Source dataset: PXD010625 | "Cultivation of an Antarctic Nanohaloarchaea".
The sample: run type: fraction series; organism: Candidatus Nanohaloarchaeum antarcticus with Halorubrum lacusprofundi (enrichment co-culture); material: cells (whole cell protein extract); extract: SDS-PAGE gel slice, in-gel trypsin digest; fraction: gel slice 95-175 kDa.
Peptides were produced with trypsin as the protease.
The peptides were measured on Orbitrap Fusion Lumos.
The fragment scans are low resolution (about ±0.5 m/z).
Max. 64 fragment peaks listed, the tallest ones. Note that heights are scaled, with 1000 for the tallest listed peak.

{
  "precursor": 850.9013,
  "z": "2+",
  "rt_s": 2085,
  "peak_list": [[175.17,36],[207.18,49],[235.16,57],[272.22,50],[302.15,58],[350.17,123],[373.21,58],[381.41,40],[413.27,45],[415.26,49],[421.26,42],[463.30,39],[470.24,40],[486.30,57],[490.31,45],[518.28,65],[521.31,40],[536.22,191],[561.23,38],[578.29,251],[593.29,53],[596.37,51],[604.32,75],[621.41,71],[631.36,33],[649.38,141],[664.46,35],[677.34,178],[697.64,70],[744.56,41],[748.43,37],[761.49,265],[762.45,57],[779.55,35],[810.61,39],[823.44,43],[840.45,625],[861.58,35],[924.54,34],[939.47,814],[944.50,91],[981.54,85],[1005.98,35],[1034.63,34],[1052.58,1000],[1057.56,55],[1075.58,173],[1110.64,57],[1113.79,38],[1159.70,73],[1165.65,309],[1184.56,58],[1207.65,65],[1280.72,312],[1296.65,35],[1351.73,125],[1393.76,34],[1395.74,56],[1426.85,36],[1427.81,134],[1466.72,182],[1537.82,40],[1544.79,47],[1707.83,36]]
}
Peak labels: 1052.58 = y9; 939.47 = y8; 840.45 = y7; 1280.72 = y11; 1165.65 = y10; 578.29 = y5; 536.22 = b5; 1466.72 = y13; 677.34 = y6; 649.38 = b6; 1351.73 = y12; 350.17 = b3; 621.41 = a6; 518.28 = b5-18; 235.16 = b2; 762.45 = b7; 207.18 = a2; 823.44 = y7-17; 421.26 = b4; 521.31 = y4; 470.24 = y8^2; 1537.82 = y14; 561.23 = y5-17; 175.17 = y1; 861.58 = b8; 1034.63 = y9-18; 631.36 = b6-18
Candidate peptides:
1. YADADIIVYVGC[+57.0215]GER (99%)
Modified residues: carbamidomethylation on C12; Calculated mass: 1699.7876 Da; Mass error: +0.3 ppm; Share of listed intensity explained: 68%; Bonds covered: 12 of 14; Neutral mass: 1699.788 Da; Residues whose order the peaks leave open: C12-E14